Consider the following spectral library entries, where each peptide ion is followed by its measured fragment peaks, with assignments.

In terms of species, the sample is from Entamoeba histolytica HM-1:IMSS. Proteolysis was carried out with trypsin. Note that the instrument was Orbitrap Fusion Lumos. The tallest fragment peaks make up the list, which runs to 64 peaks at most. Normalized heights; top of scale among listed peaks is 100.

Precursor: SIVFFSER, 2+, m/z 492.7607
    mz: 173.128, int: 100 [a2]
    mz: 784.397, int: 67 [y6]
    mz: 685.329, int: 60 [y5]
    mz: 201.123, int: 46 [b2]
    mz: 538.261, int: 33 [y4]
    mz: 120.081, int: 18 [immonium F]
    mz: 175.119, int: 13 [y1]
    mz: 219.149, int: 11 [int. VF-CO]
    mz: 244.213, int: 9
    mz: 110.071, int: 8
    mz: 391.194, int: 8 [y3]
    mz: 136.076, int: 8
    mz: 247.144, int: 6 [int. VF]
    mz: 300.189, int: 6 [b3]
    mz: 129.102, int: 5
    mz: 380.193, int: 4
    mz: 374.167, int: 4 [y3-NH3]
    mz: 521.235, int: 4 [y4-NH3]
    mz: 147.113, int: 3
    mz: 217.083, int: 3 [int. SE]
    mz: 114.091, int: 3
    mz: 267.109, int: 3
    mz: 128.107, int: 3
    mz: 267.150, int: 2 [int. FF-CO]
    mz: 668.302, int: 2 [y5-NH3]
    mz: 172.072, int: 2
    mz: 304.161, int: 2 [y2]
    mz: 185.165, int: 2
    mz: 130.086, int: 2
    mz: 158.092, int: 2 [y1-NH3]
    mz: 255.170, int: 2
    mz: 287.134, int: 2 [y2-NH3]
    mz: 295.144, int: 2 [int. FF]
    mz: 375.224, int: 2
    mz: 199.180, int: 2
    mz: 713.406, int: 1
    mz: 142.086, int: 1
    mz: 767.375, int: 1 [y6-NH3]
    mz: 845.460, int: 1
    mz: 617.350, int: 1
    mz: 244.166, int: 1
    mz: 258.145, int: 1
    mz: 197.129, int: 1
    mz: 227.175, int: 1
    mz: 112.087, int: 1 [immonium R-NH3]
    mz: 716.416, int: 1
    mz: 183.113, int: 1 [b2-H2O]
    mz: 667.319, int: 1 [y5-H2O]
    mz: 766.385, int: 1 [y6-H2O]
    mz: 105.066, int: 1
    mz: 267.133, int: 1
    mz: 235.108, int: 1 [int. FS]
    mz: 187.144, int: 1
Match confidence: 0.99

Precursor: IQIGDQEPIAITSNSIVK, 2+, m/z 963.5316
    mz: 1142.676, int: 100 [y11]
    mz: 242.150, int: 77 [b2]
    mz: 748.419, int: 33 [y7]
    mz: 1571.828, int: 29 [y15]
    mz: 932.540, int: 24 [y9]
    mz: 1271.721, int: 20 [y12]
    mz: 1684.912, int: 20 [y16]
    mz: 861.504, int: 15 [y8]
    mz: 543.241, int: 15
    mz: 225.124, int: 13 [b2-NH3]
    mz: 414.198, int: 11 [int. QIGD]
    mz: 430.157, int: 9 [int. GDQE]
    mz: 647.373, int: 9 [y6]
    mz: 784.378, int: 9 [b7]
    mz: 1399.780, int: 9 [y13]
    mz: 355.235, int: 9 [b3]
    mz: 1514.801, int: 8 [y14]
    mz: 1382.753, int: 7 [y13-NH3]
    mz: 525.231, int: 7
    mz: 671.298, int: 6
    mz: 246.181, int: 5 [y2]
    mz: 654.267, int: 5
    mz: 214.155, int: 5 [a2]
    mz: 1045.624, int: 5 [y10]
    mz: 258.109, int: 5 [int. QE]
    mz: 397.171, int: 5
    mz: 824.410, int: 5
    mz: 766.365, int: 5
    mz: 1253.708, int: 4 [y12-H2O]
    mz: 560.340, int: 4 [y5]
    mz: 515.247, int: 4
    mz: 653.287, int: 4
    mz: 527.283, int: 4 [b5]
    mz: 286.140, int: 4 [int. IGD]
    mz: 244.093, int: 4 [int. DQ]
    mz: 301.114, int: 4 [int. GDQ]
    mz: 244.214, int: 3
    mz: 303.167, int: 3
    mz: 1125.656, int: 3 [y11-NH3]
    mz: 446.298, int: 3 [y4]
    mz: 412.257, int: 3 [b4]
    mz: 1206.686, int: 3
    mz: 299.171, int: 3 [int. QIG]
    mz: 996.573, int: 3
    mz: 373.136, int: 3 [int. DQE]
    mz: 282.182, int: 3 [int. PIA]
    mz: 739.364, int: 3
    mz: 396.188, int: 3
    mz: 1065.560, int: 3 [b10]
    mz: 640.294, int: 3
    mz: 879.496, int: 3
    mz: 711.330, int: 3
    mz: 498.220, int: 3
    mz: 655.340, int: 3 [b6]
    mz: 749.347, int: 2
    mz: 897.502, int: 2
    mz: 174.160, int: 2
    mz: 183.149, int: 2
    mz: 1554.821, int: 2
    mz: 1124.656, int: 2
    mz: 386.204, int: 2
    mz: 395.266, int: 2 [int. PIAI]
    mz: 673.356, int: 2
    mz: 635.844, int: 2
Match confidence: 0.99

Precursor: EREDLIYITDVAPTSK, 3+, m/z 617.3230
    mz: 756.388, int: 100 [b6]
    mz: 919.451, int: 91 [b7]
    mz: 432.245, int: 83 [y4]
    mz: 818.425, int: 71 [y8]
    mz: 643.304, int: 60 [b5]
    mz: 358.181, int: 53
    mz: 357.177, int: 45 [int. APTS]
    mz: 244.213, int: 38
    mz: 244.093, int: 37
    mz: 717.378, int: 36 [y7]
    mz: 185.165, int: 34
    mz: 175.119, int: 30
    mz: 503.282, int: 30 [y5]
    mz: 530.220, int: 26 [b4]
    mz: 600.343, int: 25
    mz: 260.197, int: 24
    mz: 602.350, int: 23 [y6]
    mz: 242.150, int: 21
    mz: 891.455, int: 20 [a7]
    mz: 249.160, int: 20
    mz: 243.134, int: 18
    mz: 300.203, int: 18
    mz: 374.284, int: 17
    mz: 326.113, int: 16
    mz: 234.145, int: 15 [y2]
    mz: 471.264, int: 15
    mz: 931.510, int: 15 [y9]
    mz: 728.395, int: 14 [a6]
    mz: 244.166, int: 14
    mz: 201.123, int: 14
    mz: 608.777, int: 13
    mz: 230.113, int: 13
    mz: 414.235, int: 13 [y4-H2O]
    mz: 823.428, int: 12
    mz: 1092.493, int: 12
    mz: 654.347, int: 12
    mz: 1032.538, int: 12 [b8]
    mz: 213.160, int: 11
    mz: 189.087, int: 10 [int. TS]
    mz: 173.129, int: 9
    mz: 217.083, int: 9 [int. TD]
    mz: 470.263, int: 9
    mz: 922.499, int: 9
    mz: 197.129, int: 9 [int. IT-H2O]
    mz: 258.108, int: 8
    mz: 286.140, int: 8 [int. DVA]
    mz: 296.196, int: 8
    mz: 335.193, int: 8 [y3]
    mz: 260.160, int: 8
    mz: 329.182, int: 8
    mz: 316.150, int: 8 [int. TDV]
    mz: 373.281, int: 8
    mz: 215.139, int: 7 [int. IT]
    mz: 159.091, int: 7
    mz: 636.336, int: 7
    mz: 892.381, int: 7
    mz: 1249.615, int: 7 [b10+i]
    mz: 1248.613, int: 7 [b10]
    mz: 485.272, int: 7 [y5-H2O]
    mz: 1004.538, int: 6 [a8]
    mz: 672.355, int: 6
    mz: 199.107, int: 6 [int. PT]
    mz: 767.427, int: 6
    mz: 187.108, int: 6
Match confidence: 0.99

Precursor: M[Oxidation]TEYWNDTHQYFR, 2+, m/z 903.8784
    mz: 1080.484, int: 100 [y8]
    mz: 1266.565, int: 97 [y9]
    mz: 249.091, int: 87 [b2]
    mz: 851.416, int: 59 [y6]
    mz: 1429.628, int: 59 [y10]
    mz: 378.133, int: 48 [b3]
    mz: 966.441, int: 39 [y7]
    mz: 613.309, int: 35 [y4]
    mz: 175.119, int: 31 [y1]
    mz: 750.367, int: 31 [y5]
    mz: 485.251, int: 29 [y3]
    mz: 872.381, int: 25 [prec-CH4SO^2+i]
    mz: 1558.673, int: 25 [y11]
    mz: 871.880, int: 21 [prec-CH4SO^2]
    mz: 322.188, int: 19 [y2]
    mz: 159.092, int: 19 [immonium W]
    mz: 221.096, int: 16 [a2]
    mz: 1335.549, int: 16
    mz: 360.122, int: 16 [b3-H2O]
    mz: 185.092, int: 16 [b2-CH4SO]
    mz: 314.135, int: 15 [b3-CH4SO]
    mz: 715.818, int: 15 [y10^2+i]
    mz: 231.080, int: 14 [b2-H2O]
    mz: 541.198, int: 14 [b4]
    mz: 296.124, int: 14
    mz: 633.785, int: 14 [y9^2]
    mz: 1063.462, int: 13 [y8-NH3]
    mz: 863.374, int: 13
    mz: 167.081, int: 12
    mz: 334.107, int: 11
    mz: 1249.540, int: 11 [y9-NH3]
    mz: 157.097, int: 11
    mz: 715.320, int: 10 [y10^2]
    mz: 771.332, int: 10 [y11-NH3^2]
    mz: 174.160, int: 10
    mz: 477.199, int: 10 [b4-CH4SO]
    mz: 341.145, int: 9
    mz: 625.273, int: 8 [y9-NH3^2]
    mz: 513.200, int: 8 [a4]
    mz: 770.832, int: 8 [y11-H2O^2]
    mz: 779.840, int: 8 [y11^2]
    mz: 205.064, int: 8
    mz: 523.186, int: 8 [b4-H2O]
    mz: 1174.519, int: 8
    mz: 1334.538, int: 7
    mz: 1541.643, int: 7 [y11-NH3]
    mz: 540.748, int: 7 [y8^2]
    mz: 895.372, int: 7 [prec-NH3^2]
    mz: 1016.451, int: 7
    mz: 1412.602, int: 6 [y10-NH3]
    mz: 270.109, int: 6
    mz: 894.875, int: 6 [prec-H2O^2]
    mz: 663.276, int: 6 [b5-CH4SO]
    mz: 350.150, int: 5 [int. YW]
    mz: 949.423, int: 5 [y7-NH3]
    mz: 1659.717, int: 5 [y12]
    mz: 745.335, int: 5
    mz: 394.162, int: 5 [int. TEY]
    mz: 244.213, int: 5
    mz: 707.305, int: 5
    mz: 265.118, int: 5
    mz: 449.204, int: 5
    mz: 830.369, int: 5 [y12^2]
    mz: 860.362, int: 5
Match confidence: 0.99

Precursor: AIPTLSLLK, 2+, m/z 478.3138
    mz: 157.134, int: 100 [a2]
    mz: 386.253, int: 90 [y7^2]
    mz: 771.496, int: 55 [y7]
    mz: 674.444, int: 44 [y6]
    mz: 120.081, int: 41
    mz: 187.144, int: 35 [int. TL-CO]
    mz: 147.113, int: 34 [y1]
    mz: 129.102, int: 29 [y1-H2O]
    mz: 573.396, int: 27 [y5]
    mz: 130.086, int: 26 [y1-NH3]
    mz: 387.181, int: 21
    mz: 185.128, int: 21 [b2]
    mz: 244.213, int: 18
    mz: 253.130, int: 18
    mz: 171.113, int: 15 [int. PT-CO]
    mz: 579.262, int: 14
    mz: 494.297, int: 14
    mz: 460.313, int: 12 [y4]
    mz: 136.076, int: 11
    mz: 199.108, int: 11 [int. PT]
    mz: 260.197, int: 11 [y2]
    mz: 399.223, int: 11 [int. PTLS]
    mz: 369.170, int: 10
    mz: 381.214, int: 9
    mz: 512.309, int: 9 [int. PTLSL]
    mz: 300.204, int: 9
    mz: 226.119, int: 8
    mz: 215.139, int: 8 [int. TL]
    mz: 294.181, int: 8
    mz: 415.175, int: 8
    mz: 181.097, int: 7 [int. PT-H2O]
    mz: 740.416, int: 7
    mz: 201.124, int: 7 [int. LS]
    mz: 110.071, int: 7
    mz: 684.428, int: 7
    mz: 159.092, int: 7
    mz: 235.119, int: 6
    mz: 520.228, int: 6
    mz: 175.119, int: 6
    mz: 519.726, int: 6
    mz: 130.065, int: 5
    mz: 123.042, int: 5
    mz: 373.281, int: 5 [y3]
    mz: 173.129, int: 5 [int. LS-CO]
    mz: 101.071, int: 5
    mz: 422.174, int: 4
    mz: 397.166, int: 4
    mz: 185.165, int: 4
    mz: 169.086, int: 4
    mz: 143.118, int: 4
    mz: 198.124, int: 4
    mz: 484.313, int: 4
    mz: 102.055, int: 4
    mz: 137.057, int: 4
    mz: 597.396, int: 4
    mz: 545.288, int: 4
    mz: 495.834, int: 4
    mz: 476.288, int: 4
    mz: 123.080, int: 4
    mz: 183.149, int: 4
    mz: 753.489, int: 4 [y7-H2O]
    mz: 625.392, int: 4 [int. PTLSLL]
    mz: 211.094, int: 4
    mz: 319.165, int: 4
Match confidence: 0.99